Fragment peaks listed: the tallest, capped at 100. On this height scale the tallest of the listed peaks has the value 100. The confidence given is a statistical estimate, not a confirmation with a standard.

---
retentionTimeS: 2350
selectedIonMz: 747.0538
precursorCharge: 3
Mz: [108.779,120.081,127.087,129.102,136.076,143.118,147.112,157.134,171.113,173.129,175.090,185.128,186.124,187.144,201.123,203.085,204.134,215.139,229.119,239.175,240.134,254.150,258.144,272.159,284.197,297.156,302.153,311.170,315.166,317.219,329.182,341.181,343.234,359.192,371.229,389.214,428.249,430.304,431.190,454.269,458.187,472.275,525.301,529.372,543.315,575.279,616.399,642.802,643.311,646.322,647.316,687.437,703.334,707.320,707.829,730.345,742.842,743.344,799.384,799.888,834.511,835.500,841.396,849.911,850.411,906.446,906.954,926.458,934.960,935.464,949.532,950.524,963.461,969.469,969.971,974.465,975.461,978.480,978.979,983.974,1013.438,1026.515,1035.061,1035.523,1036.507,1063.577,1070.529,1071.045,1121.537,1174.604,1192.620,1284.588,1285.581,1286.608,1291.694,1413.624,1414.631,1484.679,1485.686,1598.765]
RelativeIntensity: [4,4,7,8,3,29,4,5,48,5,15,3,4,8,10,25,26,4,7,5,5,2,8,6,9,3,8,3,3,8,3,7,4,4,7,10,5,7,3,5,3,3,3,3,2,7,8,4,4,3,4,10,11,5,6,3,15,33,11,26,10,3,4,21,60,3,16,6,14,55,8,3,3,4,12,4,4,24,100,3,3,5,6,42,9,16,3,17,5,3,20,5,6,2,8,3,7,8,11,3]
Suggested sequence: VALSGLTIAEYFRDGAGEGQGK
Confidence: very strong
Formula: C98H155N27O33
Matched intensity: 38%
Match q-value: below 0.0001
Source protein: ATP synthase subunit beta (atpD, F0RER9)
Species: Cellulophaga lytica
Peak identities: immonium F at 120.08; y1-18 at 129.10; immonium Y at 136.08; a2 at 143.12; y1 at 147.11; b2 at 171.11; y2-18 at 186.12; y2 at 204.13; int. LSG-18 at 240.13; int. ALS-18 at 254.15; int. LSG at 258.14; int. ALS at 272.16; b3 at 284.20; y3-17 at 315.17; int. ALSG at 329.18; a4 at 343.23; int. SGLT at 359.19; b4 at 371.23; y4 at 389.21; b5 at 428.25; y6 at 575.28; y12^2+ at 642.80; y7 at 646.32; y8 at 703.33; y13^2+ at 707.32; y13^2+ isotope at 707.83; y14^2+ at 742.84; y15^2+ at 799.38; y16-17^2+ at 841.40; y16^2+ at 849.91; y17^2+ at 906.45; y18-17^2+ at 926.46; y18^2+ at 934.96; y19-18^2+ at 969.47; y19-17^2+ at 969.97; y10 at 974.47; y10 isotope at 975.46; y19^2+ at 978.48; y20-17^2+ at 1026.52; y21^2+ at 1070.53; y11 at 1121.54; y12 at 1284.59; y12 isotope at 1285.58; y13 at 1413.62; y14 at 1484.68; y14 isotope at 1485.69
Probably co-isolated: AMVENDFASVLIGK [z=2] - b2 at 203.09; b3 at 302.15; y3 at 317.22; y4 at 430.30; y5 at 529.37; y6 at 616.40; y7 at 687.44; y8 at 834.51; y9 at 949.53; y10 at 1063.58; y11 at 1192.62; y12 at 1291.69

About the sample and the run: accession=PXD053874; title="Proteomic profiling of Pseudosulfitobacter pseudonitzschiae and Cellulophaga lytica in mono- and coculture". Species in the dataset: Cellulophaga lytica and Pseudosulfitobacter pseudonitzschiae. Proteins were subjected to digestion with trypsin. How were the spectra acquired? On Orbitrap Exploris 480, using HCD.